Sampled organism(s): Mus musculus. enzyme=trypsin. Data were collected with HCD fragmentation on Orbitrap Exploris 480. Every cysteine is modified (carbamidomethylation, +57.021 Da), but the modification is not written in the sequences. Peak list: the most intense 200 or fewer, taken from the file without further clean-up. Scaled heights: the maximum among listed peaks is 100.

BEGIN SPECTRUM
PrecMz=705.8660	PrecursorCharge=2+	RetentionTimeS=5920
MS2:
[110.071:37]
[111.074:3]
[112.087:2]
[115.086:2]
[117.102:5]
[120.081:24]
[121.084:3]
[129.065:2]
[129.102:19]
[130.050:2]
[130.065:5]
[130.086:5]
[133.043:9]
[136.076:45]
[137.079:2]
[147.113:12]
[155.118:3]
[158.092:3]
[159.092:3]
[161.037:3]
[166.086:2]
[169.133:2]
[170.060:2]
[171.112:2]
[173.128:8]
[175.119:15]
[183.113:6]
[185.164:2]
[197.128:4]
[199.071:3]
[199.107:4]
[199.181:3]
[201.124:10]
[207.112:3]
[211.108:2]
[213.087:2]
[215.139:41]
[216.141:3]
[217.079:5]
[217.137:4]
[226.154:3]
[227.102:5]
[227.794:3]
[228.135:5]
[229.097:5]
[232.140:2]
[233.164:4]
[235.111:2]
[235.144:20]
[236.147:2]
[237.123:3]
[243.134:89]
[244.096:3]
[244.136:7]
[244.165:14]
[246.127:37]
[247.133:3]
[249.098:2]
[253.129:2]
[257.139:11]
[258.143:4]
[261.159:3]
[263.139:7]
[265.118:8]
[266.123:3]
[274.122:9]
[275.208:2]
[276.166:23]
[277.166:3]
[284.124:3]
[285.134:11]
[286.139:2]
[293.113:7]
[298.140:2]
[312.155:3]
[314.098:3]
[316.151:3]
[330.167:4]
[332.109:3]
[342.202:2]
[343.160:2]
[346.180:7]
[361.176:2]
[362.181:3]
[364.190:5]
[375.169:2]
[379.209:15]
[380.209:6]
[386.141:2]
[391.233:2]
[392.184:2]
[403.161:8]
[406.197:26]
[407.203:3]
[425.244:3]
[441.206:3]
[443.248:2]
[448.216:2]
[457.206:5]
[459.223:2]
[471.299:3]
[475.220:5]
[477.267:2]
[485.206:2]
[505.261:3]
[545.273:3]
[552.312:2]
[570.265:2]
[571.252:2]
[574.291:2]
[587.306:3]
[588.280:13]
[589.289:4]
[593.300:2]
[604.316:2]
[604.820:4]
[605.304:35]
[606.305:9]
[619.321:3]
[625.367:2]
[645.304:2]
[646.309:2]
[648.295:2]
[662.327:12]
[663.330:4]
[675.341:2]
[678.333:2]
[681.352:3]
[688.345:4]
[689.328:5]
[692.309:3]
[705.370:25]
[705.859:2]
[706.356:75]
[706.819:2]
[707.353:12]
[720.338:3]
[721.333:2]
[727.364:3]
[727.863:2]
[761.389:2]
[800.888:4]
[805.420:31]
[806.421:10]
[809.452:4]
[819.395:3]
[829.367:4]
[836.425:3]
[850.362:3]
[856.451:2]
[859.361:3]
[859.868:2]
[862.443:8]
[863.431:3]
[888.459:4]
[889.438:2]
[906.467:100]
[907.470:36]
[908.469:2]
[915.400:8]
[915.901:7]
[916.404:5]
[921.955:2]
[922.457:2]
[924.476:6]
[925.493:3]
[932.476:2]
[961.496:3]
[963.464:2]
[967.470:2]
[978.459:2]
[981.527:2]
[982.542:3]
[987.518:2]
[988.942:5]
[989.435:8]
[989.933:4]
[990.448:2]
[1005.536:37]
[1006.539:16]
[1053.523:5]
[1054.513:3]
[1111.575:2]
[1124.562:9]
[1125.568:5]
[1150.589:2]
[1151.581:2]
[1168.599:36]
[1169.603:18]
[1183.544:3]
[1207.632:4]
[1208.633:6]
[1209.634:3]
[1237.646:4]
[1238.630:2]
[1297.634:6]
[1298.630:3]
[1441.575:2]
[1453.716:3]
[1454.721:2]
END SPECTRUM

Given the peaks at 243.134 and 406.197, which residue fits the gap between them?
The interval measures 163.063 and matches tyrosine (Y), residue mass 163.063.

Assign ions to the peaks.
y(1) +R 175.119; y(3) +GF 379.209; y(5) +PE 605.304; y(7) +VT 805.420; y(8) +T 906.467; y(9) +V 1005.536; y(10) +Y 1168.599; y(11) +E 1297.634; b(2) +IE 243.134; b(3) +Y 406.197; b(4) +V 505.261; y(1)-NH3 158.092; y(3)-NH3 362.181; y(5)-NH3 588.280; y(6)-H2O 688.345; y(6)-NH3 689.328; y(8)-H2O 888.459; y(8)-NH3 889.438; y(9)-H2O 987.518; y(10)-H2O 1150.589; a(2) 215.139; a(4) 477.267; internal-TP-CO 171.112; internal-VT-CO 173.128; internal-VT-H2O 183.113; internal-TP 199.107; internal-VT 201.124; internal-PE 227.102; internal-YV-CO 235.144; internal-YV 263.139; internal-EY-CO 265.118; internal-PEG 284.124; internal-EY 293.113; internal-EYV 392.184; imm. R-NH3 112.087; imm. F 120.081; imm. Y 136.076; imm. F isotope 121.084; imm. Y isotope 137.079; a(2) isotope 216.141; internal-YV-CO isotope 236.147; b(2) isotope 244.136; internal-EY-CO isotope 266.123; y(3) isotope 380.209; b(3) isotope 407.203; y(5)-NH3 isotope 589.289; y(5) isotope 606.305; y(7) isotope 806.421; y(8) isotope 907.470; y(8) 2nd isotope 908.469; y(9) isotope 1006.539; y(10) isotope 1169.603; y(11) isotope 1298.630

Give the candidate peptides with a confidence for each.
IEYVTVTPEGFR
Est. probability: 99%
Other candidates: none close
Likely also present: CLELFSELAEDKENYKK (3+), giving y(1) 147.113; b(2) 274.122; y(2) 275.208; y(4) 552.312; y(5) 681.352; y(6) 809.452; y(7) 924.476; y(8) 1053.523; y(9) 1124.562; y(10) 1237.646; y(12) 1453.716